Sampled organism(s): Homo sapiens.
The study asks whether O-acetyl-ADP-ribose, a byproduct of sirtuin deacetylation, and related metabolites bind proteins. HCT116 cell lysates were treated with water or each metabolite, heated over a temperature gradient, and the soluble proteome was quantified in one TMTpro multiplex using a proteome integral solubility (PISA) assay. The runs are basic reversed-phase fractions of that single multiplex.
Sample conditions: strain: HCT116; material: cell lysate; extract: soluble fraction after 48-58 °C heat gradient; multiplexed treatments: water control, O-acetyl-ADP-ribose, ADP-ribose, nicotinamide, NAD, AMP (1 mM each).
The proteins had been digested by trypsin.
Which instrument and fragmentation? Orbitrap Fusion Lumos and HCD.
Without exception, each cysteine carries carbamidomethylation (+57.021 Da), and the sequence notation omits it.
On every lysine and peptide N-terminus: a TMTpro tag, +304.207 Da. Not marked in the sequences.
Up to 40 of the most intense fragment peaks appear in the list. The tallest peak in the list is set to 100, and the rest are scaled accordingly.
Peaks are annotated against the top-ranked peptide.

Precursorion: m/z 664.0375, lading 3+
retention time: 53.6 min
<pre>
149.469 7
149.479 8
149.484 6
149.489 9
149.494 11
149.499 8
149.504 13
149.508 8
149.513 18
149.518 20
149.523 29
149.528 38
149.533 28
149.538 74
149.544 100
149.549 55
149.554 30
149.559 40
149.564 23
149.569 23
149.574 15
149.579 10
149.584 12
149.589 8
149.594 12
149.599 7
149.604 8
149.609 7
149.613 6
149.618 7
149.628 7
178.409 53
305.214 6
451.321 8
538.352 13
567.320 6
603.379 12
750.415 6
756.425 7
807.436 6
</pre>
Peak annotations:
451.321 y1
538.352 y2
756.425 y4
603.379 b3
750.415 b4
807.436 b5
305.214 cleaved tag
Sequence: NLAM[Oxidation]GVNLTSMSK
Conf.: 90%
Formula: C72[13C]14H150N18[15N]4O26S2
Monoisotopic mass: 1989.0884 Da
Precursor mass error: +1.1 ppm
Intensity explained: 7%
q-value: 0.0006
Protein match: Proliferating cell nuclear antigen (PCNA, P12004)
Location: 65-77
Protein's organism: Homo sapiens
Neutral mass: 1989.091 Da